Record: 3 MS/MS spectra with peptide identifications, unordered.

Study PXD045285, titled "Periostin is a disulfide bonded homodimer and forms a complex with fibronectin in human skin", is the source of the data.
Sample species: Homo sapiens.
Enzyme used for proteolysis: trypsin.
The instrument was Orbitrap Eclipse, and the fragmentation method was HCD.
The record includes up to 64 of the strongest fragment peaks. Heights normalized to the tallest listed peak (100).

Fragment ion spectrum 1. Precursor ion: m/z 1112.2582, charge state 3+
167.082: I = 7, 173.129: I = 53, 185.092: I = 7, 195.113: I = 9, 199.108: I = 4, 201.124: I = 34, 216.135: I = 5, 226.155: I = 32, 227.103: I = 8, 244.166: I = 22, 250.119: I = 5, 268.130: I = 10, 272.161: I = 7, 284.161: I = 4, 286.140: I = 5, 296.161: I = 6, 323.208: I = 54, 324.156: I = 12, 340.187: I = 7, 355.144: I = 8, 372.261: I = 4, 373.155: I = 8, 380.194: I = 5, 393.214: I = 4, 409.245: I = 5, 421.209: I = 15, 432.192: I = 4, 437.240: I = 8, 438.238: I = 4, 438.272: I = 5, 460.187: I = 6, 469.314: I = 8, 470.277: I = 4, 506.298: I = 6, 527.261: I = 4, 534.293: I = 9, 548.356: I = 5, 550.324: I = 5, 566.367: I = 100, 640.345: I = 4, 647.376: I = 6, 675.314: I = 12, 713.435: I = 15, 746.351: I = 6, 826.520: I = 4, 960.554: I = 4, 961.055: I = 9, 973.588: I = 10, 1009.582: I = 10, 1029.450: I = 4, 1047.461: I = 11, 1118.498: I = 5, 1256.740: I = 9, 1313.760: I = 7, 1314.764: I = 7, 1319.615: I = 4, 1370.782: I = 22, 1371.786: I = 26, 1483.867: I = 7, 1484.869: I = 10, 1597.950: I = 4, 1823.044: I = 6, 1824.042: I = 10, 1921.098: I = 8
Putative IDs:
1. TVAPSTC[+71.0371]SKPTC[+71.0371]PPPELLGGPSVFIFPPKPK (high, 90%)
Ion assignments:
167.082: I = 7 PS-H2O internal, 173.129: I = 53 a2, 185.092: I = 7 PS internal, 195.113: I = 9 PP internal, 199.108: I = 4 PT internal, 201.124: I = 34 b2, 216.135: I = 5 SK internal, 226.155: I = 32 y2-H2O, 227.103: I = 8 PE internal, 244.166: I = 22 y2, 250.119: I = 5 ?, 268.130: I = 10 PST-H2O internal, 272.161: I = 7 b3, 284.161: I = 4 PSV internal, 286.140: I = 5 PST internal, 296.161: I = 6 ?, 323.208: I = 54 PPK internal, 324.156: I = 12 PPE internal, 340.187: I = 7 PEL internal, 355.144: I = 8 PTC[+71.0371]-H2O internal, 372.261: I = 4 y3, 373.155: I = 8 PTC[+71.0371] internal, 380.194: I = 5 ?, 393.214: I = 4 ?, 409.245: I = 5 ?, 421.209: I = 15 PPPE internal, 432.192: I = 4 ?, 437.240: I = 8 PPEL internal, 438.238: I = 4 b5-H2O, 438.272: I = 5 ?, 460.187: I = 6 PSTC[+71.0371] internal, 469.314: I = 8 y4, 470.277: I = 4 FPPK internal, 506.298: I = 6 ?, 527.261: I = 4 ?, 534.293: I = 9 PPPEL internal, 548.356: I = 5 ?, 550.324: I = 5 PPELL internal, 566.367: I = 100 y5, 640.345: I = 4 ?, 647.376: I = 6 PPPELL internal, 675.314: I = 12 PSTC[+71.0371]SK internal, 713.435: I = 15 y6, 746.351: I = 6 ?, 826.520: I = 4 y7, 960.554: I = 4 y18++, 961.055: I = 9 y18++ M+1, 973.588: I = 10 y8, 1009.582: I = 10 ?, 1029.450: I = 4 ?, 1047.461: I = 11 ?, 1118.498: I = 5 ?, 1256.740: I = 9 y11, 1313.760: I = 7 y12, 1314.764: I = 7 y12 M+1, 1319.615: I = 4 ?, 1370.782: I = 22 y13, 1371.786: I = 26 y13 M+1, 1483.867: I = 7 y14, 1484.869: I = 10 y14 M+1, 1597.950: I = 4 ?, 1823.044: I = 6 y17, 1824.042: I = 10 y17 M+1, 1921.098: I = 8 ?

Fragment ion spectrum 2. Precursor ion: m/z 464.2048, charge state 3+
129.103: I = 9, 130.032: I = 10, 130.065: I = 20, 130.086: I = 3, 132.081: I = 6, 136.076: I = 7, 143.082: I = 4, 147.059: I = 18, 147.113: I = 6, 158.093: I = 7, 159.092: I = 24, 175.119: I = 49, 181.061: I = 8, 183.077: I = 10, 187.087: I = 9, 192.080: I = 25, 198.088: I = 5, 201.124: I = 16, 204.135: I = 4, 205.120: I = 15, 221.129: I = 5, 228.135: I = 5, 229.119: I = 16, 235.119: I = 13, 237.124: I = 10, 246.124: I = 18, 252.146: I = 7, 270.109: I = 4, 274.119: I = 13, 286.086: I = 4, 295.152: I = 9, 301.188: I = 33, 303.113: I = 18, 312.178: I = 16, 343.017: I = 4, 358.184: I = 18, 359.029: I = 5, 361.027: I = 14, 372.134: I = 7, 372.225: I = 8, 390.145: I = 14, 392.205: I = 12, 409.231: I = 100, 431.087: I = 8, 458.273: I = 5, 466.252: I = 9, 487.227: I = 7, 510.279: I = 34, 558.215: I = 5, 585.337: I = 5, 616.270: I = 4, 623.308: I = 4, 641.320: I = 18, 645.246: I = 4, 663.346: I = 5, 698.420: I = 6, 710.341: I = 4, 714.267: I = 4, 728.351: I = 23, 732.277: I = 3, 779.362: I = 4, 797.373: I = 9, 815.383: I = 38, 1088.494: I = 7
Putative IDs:
1. C[+71.0371]QSWSSMTPHR (high, 90%)
Ion assignments:
129.103: I = 9 ?, 130.032: I = 10 ?, 130.065: I = 20 ?, 130.086: I = 3 ?, 132.081: I = 6 ?, 136.076: I = 7 ?, 143.082: I = 4 ?, 147.059: I = 18 a1, 147.113: I = 6 ?, 158.093: I = 7 y1-NH3, 159.092: I = 24 imm(W), 175.119: I = 49 y1, 181.061: I = 8 ?, 183.077: I = 10 ?, 187.087: I = 9 ?, 192.080: I = 25 ?, 198.088: I = 5 ?, 201.124: I = 16 ?, 204.135: I = 4 ?, 205.120: I = 15 y3++, 221.129: I = 5 ?, 228.135: I = 5 ?, 229.119: I = 16 ?, 235.119: I = 13 PH internal, 237.124: I = 10 ?, 246.124: I = 18 SW-CO internal, 252.146: I = 7 ?, 270.109: I = 4 ?, 274.119: I = 13 SW internal, 286.086: I = 4 b2-NH3, 295.152: I = 9 y2-NH3, 301.188: I = 33 ?, 303.113: I = 18 b2, 312.178: I = 16 y2, 343.017: I = 4 ?, 358.184: I = 18 ?, 359.029: I = 5 ?, 361.027: I = 14 ?, 372.134: I = 7 b3-H2O, 372.225: I = 8 ?, 390.145: I = 14 b3, 392.205: I = 12 y3-NH3, 409.231: I = 100 y3, 431.087: I = 8 ?, 458.273: I = 5 ?, 466.252: I = 9 ?, 487.227: I = 7 ?, 510.279: I = 34 y4, 558.215: I = 5 b4-H2O, 585.337: I = 5 ?, 616.270: I = 4 ?, 623.308: I = 4 y5-H2O, 641.320: I = 18 y5, 645.246: I = 4 b5-H2O, 663.346: I = 5 ?, 698.420: I = 6 ?, 710.341: I = 4 y6-H2O, 714.267: I = 4 ?, 728.351: I = 23 y6, 732.277: I = 3 b6-H2O, 779.362: I = 4 ?, 797.373: I = 9 y7-H2O, 815.383: I = 38 y7, 1088.494: I = 7 y9

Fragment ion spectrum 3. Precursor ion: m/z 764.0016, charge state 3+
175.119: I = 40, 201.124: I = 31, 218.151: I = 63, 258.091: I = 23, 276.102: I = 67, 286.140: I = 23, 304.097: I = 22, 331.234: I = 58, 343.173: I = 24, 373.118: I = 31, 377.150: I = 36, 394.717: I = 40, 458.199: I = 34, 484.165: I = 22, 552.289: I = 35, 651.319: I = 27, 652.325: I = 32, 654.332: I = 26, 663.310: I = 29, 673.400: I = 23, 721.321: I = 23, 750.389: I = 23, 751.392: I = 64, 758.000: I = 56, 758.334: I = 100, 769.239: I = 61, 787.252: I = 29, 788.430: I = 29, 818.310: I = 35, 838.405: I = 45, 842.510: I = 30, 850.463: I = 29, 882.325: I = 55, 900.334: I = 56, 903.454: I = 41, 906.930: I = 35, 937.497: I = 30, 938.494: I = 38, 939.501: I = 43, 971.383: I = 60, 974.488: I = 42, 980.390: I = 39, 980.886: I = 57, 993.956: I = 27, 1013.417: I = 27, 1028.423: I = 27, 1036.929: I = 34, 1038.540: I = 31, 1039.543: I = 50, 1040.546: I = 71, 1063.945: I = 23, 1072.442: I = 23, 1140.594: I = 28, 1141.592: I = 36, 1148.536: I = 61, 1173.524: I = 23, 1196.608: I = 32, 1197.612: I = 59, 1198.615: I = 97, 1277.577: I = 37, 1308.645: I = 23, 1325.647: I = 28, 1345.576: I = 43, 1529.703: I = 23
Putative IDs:
1. EC[+71.0371]C[+71.0371]HGDLLEC[+71.0371]ADDRADLAK (high, 90%)
Ion assignments:
175.119: I = 40 ?, 201.124: I = 31 y2-NH3, 218.151: I = 63 y2, 258.091: I = 23 ?, 276.102: I = 67 a2, 286.140: I = 23 GDL internal, 304.097: I = 22 b2, 331.234: I = 58 y3, 343.173: I = 24 DRA internal, 373.118: I = 31 ?, 377.150: I = 36 ?, 394.717: I = 40 y7++, 458.199: I = 34 ADDR internal, 484.165: I = 22 C[+71.0371]HGD internal, 552.289: I = 35 ?, 651.319: I = 27 ?, 652.325: I = 32 ?, 654.332: I = 26 ?, 663.310: I = 29 ?, 673.400: I = 23 y6, 721.321: I = 23 ?, 750.389: I = 23 ?, 751.392: I = 64 ?, 758.000: I = 56 precursor-H2O+++, 758.334: I = 100 precursor-NH3+++, 769.239: I = 61 b6-H2O, 787.252: I = 29 b6, 788.430: I = 29 y7, 818.310: I = 35 ?, 838.405: I = 45 y15++, 842.510: I = 30 ?, 850.463: I = 29 ?, 882.325: I = 55 b7-H2O, 900.334: I = 56 b7, 903.454: I = 41 y8, 906.930: I = 35 y16++, 937.497: I = 30 ?, 938.494: I = 38 ?, 939.501: I = 43 ?, 971.383: I = 60 b16-H2O++, 974.488: I = 42 y9, 980.390: I = 39 b16++, 980.886: I = 57 b16++ M+1, 993.956: I = 27 y17++, 1013.417: I = 27 b8, 1028.423: I = 27 b17-NH3++, 1036.929: I = 34 b17++, 1038.540: I = 31 ?, 1039.543: I = 50 ?, 1040.546: I = 71 ?, 1063.945: I = 23 b18-NH3++, 1072.442: I = 23 b18++, 1140.594: I = 28 ?, 1141.592: I = 36 ?, 1148.536: I = 61 y10, 1173.524: I = 23 ?, 1196.608: I = 32 ?, 1197.612: I = 59 ?, 1198.615: I = 97 ?, 1277.577: I = 37 y11, 1308.645: I = 23 ?, 1325.647: I = 28 ?, 1345.576: I = 43 ?, 1529.703: I = 23 ?